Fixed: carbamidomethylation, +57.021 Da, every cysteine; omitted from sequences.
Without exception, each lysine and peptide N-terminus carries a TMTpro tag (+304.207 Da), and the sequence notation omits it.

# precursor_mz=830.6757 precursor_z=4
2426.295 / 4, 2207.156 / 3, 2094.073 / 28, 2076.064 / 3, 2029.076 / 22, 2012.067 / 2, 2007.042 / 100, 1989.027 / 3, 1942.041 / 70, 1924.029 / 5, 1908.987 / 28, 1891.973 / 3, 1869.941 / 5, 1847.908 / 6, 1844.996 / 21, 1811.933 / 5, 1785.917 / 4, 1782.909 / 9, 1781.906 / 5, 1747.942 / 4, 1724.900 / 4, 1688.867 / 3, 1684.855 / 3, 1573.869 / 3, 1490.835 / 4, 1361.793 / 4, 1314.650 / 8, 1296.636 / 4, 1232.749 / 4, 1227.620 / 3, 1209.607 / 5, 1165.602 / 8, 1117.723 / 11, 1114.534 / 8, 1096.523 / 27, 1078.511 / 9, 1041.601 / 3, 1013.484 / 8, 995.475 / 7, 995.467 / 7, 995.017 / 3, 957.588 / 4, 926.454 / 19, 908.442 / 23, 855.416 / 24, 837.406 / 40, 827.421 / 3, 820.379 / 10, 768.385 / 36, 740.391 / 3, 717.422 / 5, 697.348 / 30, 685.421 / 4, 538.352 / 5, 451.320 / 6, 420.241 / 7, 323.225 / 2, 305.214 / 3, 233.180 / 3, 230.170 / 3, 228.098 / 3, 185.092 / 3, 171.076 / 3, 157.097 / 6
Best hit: DYNASASTISPPSSM[+15.9949]EEDKFSK, 0.99
PTMs: oxidation on M15
Formula: C125[13C]21H230N28[15N]6O50S
Theoretical neutral mass: 3318.6747 Da
Precursor error: -0.3 ppm
Backbone bonds with an ion: 19 of 21
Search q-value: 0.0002
Source protein: Microtubule-associated protein 1B (Map1b, P15205)
Location: 1192-1213
Protein's organism: Rattus norvegicus
Measured neutral mass: 3318.674 Da
Order not shown by the fragments: Y2-N3, S14-M15
Assigned peaks: 157.097 (internal-SP-CO); 185.092 (internal-SP); 305.214 (whole tag); 420.241 (b1); 451.320 (y1); 538.352 (y2); 685.421 (y3); 697.348 (b3); 740.391 (a4); 768.385 (b4); 827.421 (a5); 837.406 (b5-H2O); 855.416 (b5); 908.442 (b6-H2O); 926.454 (b6); 995.017 (y12-NH3^2); 995.475 (b7-H2O); 1013.484 (b7); 1096.523 (b8-H2O); 1114.534 (b8); 1117.723 (y4); 1209.607 (b9-H2O); 1227.620 (b9); 1232.749 (y5); 1296.636 (b10-H2O); 1314.650 (b10); 1361.793 (y6); 1490.835 (y7); 1573.869 (y8-CH4SO); 1724.900 (y9); 1747.942 (y10-CH4SO); 1811.933 (y10); 1844.996 (y11-CH4SO); 1891.973 (y11-NH3); 1908.987 (y11); 1942.041 (y12-CH4SO); 1989.027 (y12-NH3); 2029.076 (y13-CH4SO)

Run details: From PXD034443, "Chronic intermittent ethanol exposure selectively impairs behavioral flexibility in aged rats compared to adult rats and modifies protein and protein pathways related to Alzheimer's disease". Biological source: Rattus norvegicus. Sample details: material: hippocampus; time: aged (70 weeks old at start); tmt mix: ethanol gavage and water gavage rats; fraction: 23. The peptides result from digestion with trypsin. Instrument of acquisition: Q Exactive HF.